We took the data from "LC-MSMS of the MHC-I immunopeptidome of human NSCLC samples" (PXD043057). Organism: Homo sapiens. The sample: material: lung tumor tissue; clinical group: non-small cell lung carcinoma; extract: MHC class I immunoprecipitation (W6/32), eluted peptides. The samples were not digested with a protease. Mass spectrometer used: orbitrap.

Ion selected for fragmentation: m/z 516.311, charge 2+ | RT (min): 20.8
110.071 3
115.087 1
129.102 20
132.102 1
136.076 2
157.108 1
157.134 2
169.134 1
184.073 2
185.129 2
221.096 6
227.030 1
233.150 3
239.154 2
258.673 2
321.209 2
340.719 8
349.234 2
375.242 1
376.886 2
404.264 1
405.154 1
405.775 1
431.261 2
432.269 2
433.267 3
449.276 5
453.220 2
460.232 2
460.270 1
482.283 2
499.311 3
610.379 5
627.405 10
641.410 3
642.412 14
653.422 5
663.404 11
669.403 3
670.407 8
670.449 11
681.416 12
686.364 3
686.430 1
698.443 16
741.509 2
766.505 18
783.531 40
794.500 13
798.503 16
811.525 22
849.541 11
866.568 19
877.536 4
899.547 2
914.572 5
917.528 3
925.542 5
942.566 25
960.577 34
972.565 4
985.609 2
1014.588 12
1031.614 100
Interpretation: RRVSKALMA [99%]
Monoisotopic mass: 1030.6070 Da
Matched intensity: 53%
Cleavages seen: 5 of 8
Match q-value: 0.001
Taxon: Homo sapiens
Neutral mass: 1030.607 Da
Peak annotations:
221.10  y2
340.72  b6-H2O++
482.28  b4-NH3
499.31  b4
610.38  b5-NH3
627.41  b5
670.45  a6
681.42  b6-NH3
698.44  b6
783.53  a7
794.50  b7-NH3
811.53  b7
914.57  a8
925.54  b8-NH3
942.57  b8
1031.61  precursor